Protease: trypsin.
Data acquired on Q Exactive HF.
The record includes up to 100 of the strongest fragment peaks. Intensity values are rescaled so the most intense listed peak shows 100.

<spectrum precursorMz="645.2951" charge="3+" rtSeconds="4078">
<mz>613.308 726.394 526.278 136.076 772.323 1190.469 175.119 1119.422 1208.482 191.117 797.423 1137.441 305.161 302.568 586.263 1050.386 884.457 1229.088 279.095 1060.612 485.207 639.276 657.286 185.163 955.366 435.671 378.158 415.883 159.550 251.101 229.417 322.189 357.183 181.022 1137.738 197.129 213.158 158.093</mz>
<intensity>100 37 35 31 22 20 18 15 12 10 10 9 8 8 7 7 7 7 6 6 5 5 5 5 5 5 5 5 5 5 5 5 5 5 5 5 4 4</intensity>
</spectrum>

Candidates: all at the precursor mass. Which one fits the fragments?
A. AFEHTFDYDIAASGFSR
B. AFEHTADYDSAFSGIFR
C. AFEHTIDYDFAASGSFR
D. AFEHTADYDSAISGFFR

D: AFEHTADYDSAISGFFR. b and y ions matched to peaks: 3 for A, 10 for B, 4 for C and 12 for D.

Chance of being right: 0.99
Interpreted peaks:
175.119,y1
322.189,y2
526.278,y4
613.308,y5
726.394,y6
797.423,y7
884.457,y8
485.207,b4
586.263,b5
772.323,b7
1137.441,b10
1208.482,b11
158.093,y1-NH3
305.161,y2-NH3
639.276,b6-H2O
1119.422,b10-H2O
1190.469,b11-H2O
191.117,a2
251.101,int DY-CO
279.095,int DY
136.076,imm Y